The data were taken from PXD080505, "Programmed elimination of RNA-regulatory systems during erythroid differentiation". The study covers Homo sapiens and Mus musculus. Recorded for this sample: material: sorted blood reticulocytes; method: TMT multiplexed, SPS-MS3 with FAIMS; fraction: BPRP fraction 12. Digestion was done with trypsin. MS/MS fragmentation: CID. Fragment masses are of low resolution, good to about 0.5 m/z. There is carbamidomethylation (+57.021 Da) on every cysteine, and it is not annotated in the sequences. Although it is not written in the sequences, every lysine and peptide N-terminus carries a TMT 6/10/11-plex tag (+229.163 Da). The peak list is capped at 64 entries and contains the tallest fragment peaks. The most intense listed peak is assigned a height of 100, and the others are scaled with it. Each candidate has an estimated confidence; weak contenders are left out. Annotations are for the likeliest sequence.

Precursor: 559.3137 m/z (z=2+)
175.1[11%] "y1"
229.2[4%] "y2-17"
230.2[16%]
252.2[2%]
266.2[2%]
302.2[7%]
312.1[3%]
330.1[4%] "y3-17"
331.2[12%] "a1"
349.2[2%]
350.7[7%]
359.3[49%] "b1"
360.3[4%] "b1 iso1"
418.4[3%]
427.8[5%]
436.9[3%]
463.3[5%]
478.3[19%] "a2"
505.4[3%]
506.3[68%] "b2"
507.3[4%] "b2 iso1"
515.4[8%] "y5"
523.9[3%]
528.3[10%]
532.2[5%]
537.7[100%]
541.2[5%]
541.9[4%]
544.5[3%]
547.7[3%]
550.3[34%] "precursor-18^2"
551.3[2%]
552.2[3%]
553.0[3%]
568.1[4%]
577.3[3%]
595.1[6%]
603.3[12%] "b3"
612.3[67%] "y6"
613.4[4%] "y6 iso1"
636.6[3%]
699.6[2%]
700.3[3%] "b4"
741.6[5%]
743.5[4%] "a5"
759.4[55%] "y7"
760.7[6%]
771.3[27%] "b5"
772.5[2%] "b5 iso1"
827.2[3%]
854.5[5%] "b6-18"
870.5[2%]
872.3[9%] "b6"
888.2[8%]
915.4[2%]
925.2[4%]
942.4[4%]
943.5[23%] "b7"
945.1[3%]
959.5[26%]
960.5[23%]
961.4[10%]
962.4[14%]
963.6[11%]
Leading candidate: EFPPATAR (high, 99%)
Mods: only the fixed ones
Error: -0.2 ppm
Precursor neutral mass: 1116.613 Da
Order taken from the database: none